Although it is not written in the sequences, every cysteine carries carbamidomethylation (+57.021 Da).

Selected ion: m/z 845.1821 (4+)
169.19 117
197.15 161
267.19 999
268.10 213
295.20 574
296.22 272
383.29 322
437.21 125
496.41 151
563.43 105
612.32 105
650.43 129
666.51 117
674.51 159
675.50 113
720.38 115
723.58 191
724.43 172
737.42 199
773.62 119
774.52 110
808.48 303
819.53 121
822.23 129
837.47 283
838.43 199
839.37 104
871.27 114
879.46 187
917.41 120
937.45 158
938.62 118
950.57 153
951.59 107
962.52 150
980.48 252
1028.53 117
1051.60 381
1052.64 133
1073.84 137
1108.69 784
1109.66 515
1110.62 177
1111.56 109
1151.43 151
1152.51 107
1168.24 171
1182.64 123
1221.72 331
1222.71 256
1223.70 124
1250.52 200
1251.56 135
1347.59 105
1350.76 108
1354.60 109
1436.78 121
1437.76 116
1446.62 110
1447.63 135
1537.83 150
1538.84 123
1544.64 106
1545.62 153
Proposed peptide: FFVDGQWVHDPSEPVVTSQLGTINN(+0.98)LIHVK (weak, 45%) or FFVDGQWVHDPSEPVVTSQLGTIN(+0.98)NLIHVK (weak, 45%) or FFVDGQWVHDPSEPVVTSQ(+0.98)LGTINNLIHVK (very weak, 5%)
Too few site-determining ions to place the modification firmly.
Explained peaks under the best match:
169.19 117 unassigned
197.15 161 unassigned
267.19 999 a2
268.10 213 unassigned
295.20 574 b2
296.22 272 unassigned
383.29 322 y3
437.21 125 unassigned
496.41 151 y4
563.43 105 unassigned
612.32 105 y17+++ or y11++
650.43 129 unassigned
666.51 117 unassigned
674.51 159 unassigned
675.50 113 unassigned
720.38 115 unassigned
723.58 191 unassigned
724.43 172 y6
737.42 199 unassigned
773.62 119 unassigned
774.52 110 unassigned
808.48 303 unassigned
819.53 121 y15++
822.23 129 unassigned
837.47 283 unassigned
838.43 199 unassigned
839.37 104 unassigned
871.27 114 b15++
879.46 187 unassigned
917.41 120 y17++
937.45 158 unassigned
938.62 118 unassigned
950.57 153 unassigned
951.59 107 y8
962.52 150 unassigned
980.48 252 unassigned
1028.53 117 unassigned
1051.60 381 unassigned
1052.64 133 y9
1073.84 137 unassigned
1108.69 784 unassigned
1109.66 515 y10
1110.62 177 y10 iso1
1111.56 109 unassigned
1151.43 151 unassigned
1152.51 107 unassigned
1168.24 171 unassigned
1182.64 123 unassigned
1221.72 331 unassigned
1222.71 256 y11
1223.70 124 y11 iso1
1250.52 200 unassigned
1251.56 135 unassigned
1347.59 105 unassigned
1350.76 108 y12
1354.60 109 unassigned
1436.78 121 unassigned
1437.76 116 unassigned
1446.62 110 unassigned
1447.63 135 unassigned
1537.83 150 unassigned
1538.84 123 y14
1544.64 106 b13
1545.62 153 unassigned

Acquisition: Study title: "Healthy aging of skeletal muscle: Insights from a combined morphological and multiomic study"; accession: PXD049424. Organism of origin: Homo sapiens. Sample conditions: material: skeletal muscle biopsy; clinical group: healthy (no neuromuscular disorder); extract: whole tissue protein lysate, tryptic digest. Protein digestion was performed with trypsin. Data were collected with HCD fragmentation on Orbitrap Fusion Lumos. Fragment tolerance: 0.5 m/z.